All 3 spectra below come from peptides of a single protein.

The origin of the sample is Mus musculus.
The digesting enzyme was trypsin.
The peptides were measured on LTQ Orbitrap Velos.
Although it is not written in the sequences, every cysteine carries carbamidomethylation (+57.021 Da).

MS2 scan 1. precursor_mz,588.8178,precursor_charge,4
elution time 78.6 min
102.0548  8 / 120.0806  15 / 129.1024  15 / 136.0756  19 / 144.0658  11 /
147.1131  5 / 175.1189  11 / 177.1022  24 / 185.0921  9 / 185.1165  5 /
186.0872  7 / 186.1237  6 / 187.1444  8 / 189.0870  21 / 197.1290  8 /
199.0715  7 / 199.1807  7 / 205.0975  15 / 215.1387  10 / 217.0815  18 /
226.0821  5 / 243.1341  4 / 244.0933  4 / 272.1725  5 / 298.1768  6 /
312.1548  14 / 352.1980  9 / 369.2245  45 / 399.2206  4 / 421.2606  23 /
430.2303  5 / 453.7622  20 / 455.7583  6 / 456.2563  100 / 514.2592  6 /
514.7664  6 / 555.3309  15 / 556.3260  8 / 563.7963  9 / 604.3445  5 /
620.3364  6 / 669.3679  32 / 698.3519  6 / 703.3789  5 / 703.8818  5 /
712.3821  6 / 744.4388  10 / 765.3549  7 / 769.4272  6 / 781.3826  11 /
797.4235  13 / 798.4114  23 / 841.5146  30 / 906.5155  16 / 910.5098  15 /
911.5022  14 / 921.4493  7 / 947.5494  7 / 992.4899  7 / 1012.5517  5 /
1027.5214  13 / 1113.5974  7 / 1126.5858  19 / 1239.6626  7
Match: DTLTSRPAQGVITTLENVSPPR
Conf.: 99%
Assignments: 456.2563: y4 | 369.2245: y3 | 669.3679: y6 | 798.4114: y7 | 189.0870: a2 | 1126.5858: b11 | 217.0815: b2 | 555.3309: y5 | 911.5022: y8 | 312.1548: b3-H2O | 1027.5214: b10 | 175.1189: y1 | 781.3826: y7-NH3 | 215.1387: int TL | 352.1980: y3-NH3 | 185.0921: int SP | 563.7963: b11²⁺ | 197.1290: int TL-H2O | 187.1444: int TL-CO | 102.0548: immonium E | 1113.5974: y10 | 1239.6626: b12 | 199.0715: b2-H2O | 186.0872: int QG | 712.3821: b14-H2O²⁺ | 620.3364: b12²⁺ | 769.4272: b15-NH3²⁺ | 514.2592: b10²⁺ | 272.1725: y2 | 1012.5517: y9 | 185.1165: y3²⁺ | 226.0821: int EN-H2O | 244.0933: int EN | 243.1341: int LE

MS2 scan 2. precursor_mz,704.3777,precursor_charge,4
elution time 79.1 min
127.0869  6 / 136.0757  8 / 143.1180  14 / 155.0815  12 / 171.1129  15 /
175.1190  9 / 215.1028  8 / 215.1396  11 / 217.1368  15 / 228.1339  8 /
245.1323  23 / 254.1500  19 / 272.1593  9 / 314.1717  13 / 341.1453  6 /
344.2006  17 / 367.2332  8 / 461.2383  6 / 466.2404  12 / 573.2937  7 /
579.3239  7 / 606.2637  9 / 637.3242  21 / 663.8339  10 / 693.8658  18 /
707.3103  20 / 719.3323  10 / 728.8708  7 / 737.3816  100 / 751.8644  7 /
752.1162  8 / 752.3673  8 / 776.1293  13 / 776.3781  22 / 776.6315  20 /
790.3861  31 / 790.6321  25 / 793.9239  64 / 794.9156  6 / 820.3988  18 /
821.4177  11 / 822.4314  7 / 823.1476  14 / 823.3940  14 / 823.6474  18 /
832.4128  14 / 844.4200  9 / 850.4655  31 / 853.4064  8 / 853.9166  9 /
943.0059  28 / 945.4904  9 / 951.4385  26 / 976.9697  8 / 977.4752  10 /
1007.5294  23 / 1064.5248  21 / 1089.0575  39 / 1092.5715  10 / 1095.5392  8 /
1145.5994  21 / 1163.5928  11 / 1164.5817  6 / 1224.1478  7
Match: GLTPGVIYEGQLISIQQYGHREVTR
Conf.: 99%
Assignments: 737.3816: y12²⁺ | 793.9239: y13²⁺ | 1089.0575: y18²⁺ | 850.4655: y14²⁺ | 943.0059: y16²⁺ | 1007.5294: y17²⁺ | 637.3242: y10²⁺ | 254.1500: b3-H2O | 693.8658: y11²⁺ | 171.1129: b2 | 143.1180: a2 | 155.0815: int PG | 215.1396: int LT | 272.1593: b3 | 175.1190: y1 | 136.0757: immonium Y | 367.2332: int PGVI | 573.2937: y9²⁺ | 728.8708: y12-NH3²⁺ | 127.0869: int PG-CO

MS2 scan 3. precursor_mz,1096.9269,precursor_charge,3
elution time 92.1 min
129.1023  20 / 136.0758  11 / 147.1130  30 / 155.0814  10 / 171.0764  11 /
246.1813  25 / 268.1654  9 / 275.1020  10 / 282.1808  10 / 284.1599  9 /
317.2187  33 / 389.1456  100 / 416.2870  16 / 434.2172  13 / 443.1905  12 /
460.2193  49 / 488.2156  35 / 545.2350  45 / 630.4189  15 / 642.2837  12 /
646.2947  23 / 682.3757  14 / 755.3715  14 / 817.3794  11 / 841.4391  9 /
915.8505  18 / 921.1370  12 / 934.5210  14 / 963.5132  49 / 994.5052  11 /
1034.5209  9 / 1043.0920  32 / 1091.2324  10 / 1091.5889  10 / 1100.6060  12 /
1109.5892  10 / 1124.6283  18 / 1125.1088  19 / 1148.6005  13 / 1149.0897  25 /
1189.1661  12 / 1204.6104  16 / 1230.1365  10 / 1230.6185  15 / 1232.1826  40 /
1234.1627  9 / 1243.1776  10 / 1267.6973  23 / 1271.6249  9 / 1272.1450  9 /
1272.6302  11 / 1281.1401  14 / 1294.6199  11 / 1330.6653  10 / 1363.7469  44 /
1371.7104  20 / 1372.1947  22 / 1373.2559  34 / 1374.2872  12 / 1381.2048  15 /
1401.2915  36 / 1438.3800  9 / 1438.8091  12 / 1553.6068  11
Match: [Gln->pyro-Glu]-QYNVGPLASKYPLRNLQPGSEYTVTLVAVK
Conf.: 99%
Assignments: 389.1456: b3 | 460.2193: a4 | 963.5132: b17²⁺ | 545.2350: b5 | 1363.7469: y13 | 1232.1826: y22²⁺ | 1401.2915: y26²⁺ | 488.2156: b4 | 317.2187: y3 | 1043.0920: y19²⁺ | 147.1130: y1 | 246.1813: y2 | 1267.6973: y23²⁺ | 1372.1947: b25-NH3²⁺ | 1371.7104: b25-H2O²⁺ | 129.1023: y1-H2O | 1124.6283: y20²⁺ | 416.2870: y4 | 1204.6104: b11 | 630.4189: y6 | 682.3757: y13²⁺ | 755.3715: b7 | 1148.6005: b21²⁺ | 642.2837: b6 | 136.0758: immonium Y | 155.0814: int GP | 282.1808: int PLA | 1230.1365: b22²⁺ | 275.1020: b2 | 268.1654: int GPL | 1272.1450: b23-NH3²⁺ | 1271.6249: b23-H2O²⁺

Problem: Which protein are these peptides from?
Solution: Fibronectin (Fn1, P11276).